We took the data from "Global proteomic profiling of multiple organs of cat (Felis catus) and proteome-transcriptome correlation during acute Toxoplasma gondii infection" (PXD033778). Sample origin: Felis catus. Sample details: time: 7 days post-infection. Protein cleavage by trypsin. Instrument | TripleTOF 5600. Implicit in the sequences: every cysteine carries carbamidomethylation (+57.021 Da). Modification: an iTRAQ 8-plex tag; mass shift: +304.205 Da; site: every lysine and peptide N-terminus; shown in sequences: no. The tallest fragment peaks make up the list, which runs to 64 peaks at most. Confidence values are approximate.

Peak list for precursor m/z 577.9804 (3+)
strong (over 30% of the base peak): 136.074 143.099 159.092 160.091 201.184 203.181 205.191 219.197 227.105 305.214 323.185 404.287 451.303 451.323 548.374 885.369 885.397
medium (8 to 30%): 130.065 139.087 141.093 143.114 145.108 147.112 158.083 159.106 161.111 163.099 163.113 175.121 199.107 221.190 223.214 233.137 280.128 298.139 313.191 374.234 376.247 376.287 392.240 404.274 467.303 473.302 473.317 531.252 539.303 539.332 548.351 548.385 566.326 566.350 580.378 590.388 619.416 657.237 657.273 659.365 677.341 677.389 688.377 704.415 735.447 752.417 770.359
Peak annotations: 451.323 = y1; 566.350 = y2; 752.417 = y3; 392.240 = b1; 590.388 = b3; 704.415 = b4; 473.302 = b2-H2O; 159.092 = Imm-W; 305.214 = cleaved tag
Assignment: SVVNM(+15.99)EWDK, high
Chemical formula: C62[13C]14H122N18[15N]2O23S | Intensity explained: 15% | Backbone bonds with an ion: 6 of 8 | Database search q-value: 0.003 | Species: Felis catus | Neutral mass: 1730.919 Da | Residues the ladder does not order: M5-E6